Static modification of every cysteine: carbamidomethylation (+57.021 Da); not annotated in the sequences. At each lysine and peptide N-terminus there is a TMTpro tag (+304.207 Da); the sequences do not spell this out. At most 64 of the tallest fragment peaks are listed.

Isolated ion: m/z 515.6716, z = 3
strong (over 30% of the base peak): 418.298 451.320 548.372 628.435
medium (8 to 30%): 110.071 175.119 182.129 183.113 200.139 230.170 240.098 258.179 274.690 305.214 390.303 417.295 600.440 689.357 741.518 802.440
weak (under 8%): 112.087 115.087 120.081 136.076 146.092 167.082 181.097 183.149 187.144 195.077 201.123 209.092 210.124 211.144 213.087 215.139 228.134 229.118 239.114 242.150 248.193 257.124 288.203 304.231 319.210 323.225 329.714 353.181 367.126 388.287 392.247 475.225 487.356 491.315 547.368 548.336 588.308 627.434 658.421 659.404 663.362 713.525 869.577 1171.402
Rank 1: IPLLQQPK
P(correct): 0.99
Mods: only the fixed ones
Calculated mass: 1543.9947 Da
Precursor mass error: -1.1 ppm
Cleavages seen: 6 of 7
Protein match: Peptidyl-glycine alpha-amidating monooxygenase (PAM, P19021)
Protein's organism: Homo sapiens
Residues the ladder does not order: P2-L3
Peak annotations:
418.30  b1
628.44  b3
548.37  y2
451.32  y1
305.21  tag ion
390.30  a1
274.69  y2^2
600.44  a3
741.52  b4
659.40  y3-17
257.12  int. QQ
242.15  int. LQ
211.14  int. PL
658.42  y3-18
487.36  a2
183.15  int. PL-28
713.53  a4
869.58  b5

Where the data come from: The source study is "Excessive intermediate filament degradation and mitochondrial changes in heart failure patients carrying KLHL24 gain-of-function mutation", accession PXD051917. Organism of origin: Homo sapiens. The sample was digested using trypsin. Fragmentation: HCD; instrument: Orbitrap Exploris 480.